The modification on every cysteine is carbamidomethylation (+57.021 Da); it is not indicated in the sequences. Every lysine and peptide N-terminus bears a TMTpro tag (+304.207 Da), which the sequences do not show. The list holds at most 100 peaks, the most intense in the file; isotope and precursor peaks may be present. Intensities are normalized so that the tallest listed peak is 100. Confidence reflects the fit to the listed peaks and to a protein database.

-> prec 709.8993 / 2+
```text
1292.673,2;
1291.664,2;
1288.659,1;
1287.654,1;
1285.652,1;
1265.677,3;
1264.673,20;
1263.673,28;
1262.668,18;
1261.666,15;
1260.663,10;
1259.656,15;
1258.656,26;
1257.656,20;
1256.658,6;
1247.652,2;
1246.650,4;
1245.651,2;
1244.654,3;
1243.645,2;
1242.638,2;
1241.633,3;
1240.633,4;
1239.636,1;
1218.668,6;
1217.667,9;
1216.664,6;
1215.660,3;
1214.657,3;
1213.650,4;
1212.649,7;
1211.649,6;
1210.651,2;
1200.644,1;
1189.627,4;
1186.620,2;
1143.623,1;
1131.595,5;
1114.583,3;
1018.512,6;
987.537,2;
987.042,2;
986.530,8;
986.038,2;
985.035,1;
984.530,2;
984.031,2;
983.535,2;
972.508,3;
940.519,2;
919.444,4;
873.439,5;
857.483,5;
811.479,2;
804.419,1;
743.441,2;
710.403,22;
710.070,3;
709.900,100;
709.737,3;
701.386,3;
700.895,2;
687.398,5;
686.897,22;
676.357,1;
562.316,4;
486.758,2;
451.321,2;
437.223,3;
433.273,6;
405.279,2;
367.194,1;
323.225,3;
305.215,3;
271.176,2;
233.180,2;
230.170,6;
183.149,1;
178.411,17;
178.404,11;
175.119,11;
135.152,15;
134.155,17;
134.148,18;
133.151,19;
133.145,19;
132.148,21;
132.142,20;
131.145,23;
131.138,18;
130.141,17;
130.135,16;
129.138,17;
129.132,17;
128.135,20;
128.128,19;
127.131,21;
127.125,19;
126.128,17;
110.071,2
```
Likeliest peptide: QENGAS[+27.9949]VILR (probable, 90%)
Mods: formylation on S6
Formula: C54[13C]7H104N16[15N]2O20
Explained intensity: 60%
Cleavages seen: 8 of 9
From protein: Elongation factor 1-delta (EEF1D, P29692)
Position in protein: 39-48
Order taken from the database: G4-A5
Peak identities:
* 709.900 = p(2+)
* 131.145 = tag reporter
* 710.403 = p(2+) 13C
* 132.148 = tag reporter
* 127.131 = tag reporter
* 132.142 = tag reporter
* 128.135 = tag reporter
* 128.128 = tag reporter
* 127.125 = tag reporter
* 133.151 = tag reporter
* 133.145 = tag reporter
* 131.138 = tag reporter
* 134.148 = tag reporter
* 129.132 = tag reporter
* 126.128 = tag reporter
* 130.141 = tag reporter
* 134.155 = tag reporter
* 129.138 = tag reporter
* 130.135 = tag reporter
* 135.152 = tag reporter
* 175.119 = y1
* 986.530 = y9
* 1018.512 = b7
* 433.273 = b1
* 1131.595 = b8
* 857.483 = y8
* 919.444 = b6
* 562.316 = b2
* 305.215 = intact tag
* 701.386 = p-NH3(2+)
* 271.176 = y2-NH3
* 987.537 = y9 13C
* 743.441 = y7
* 700.895 = p-H2O(2+)
* 405.279 = a1
* 804.419 = b5
* 676.357 = b3

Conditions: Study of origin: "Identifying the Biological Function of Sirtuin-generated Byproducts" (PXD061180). Sample organism: Homo sapiens. HCT116 NP-40 lysates treated 30 min with 1 mM metabolite or water, heated 48-58 °C, soluble fraction pooled, SP3 trypsin/LysC digestion, TMTpro labelling, basic RP fractionation (12 fractions), nanoLC-MS/MS on Orbitrap Fusion Lumos, HCD MS2. The sample: strain: HCT116; material: cell lysate; extract: soluble fraction after 48-58 °C heat gradient; multiplexed treatments: water control, O-acetyl-ADP-ribose, ADP-ribose, nicotinamide, NAD, AMP (1 mM each). Cleaved with trypsin. Instrument used: Orbitrap Fusion Lumos. Fragmentation used: HCD.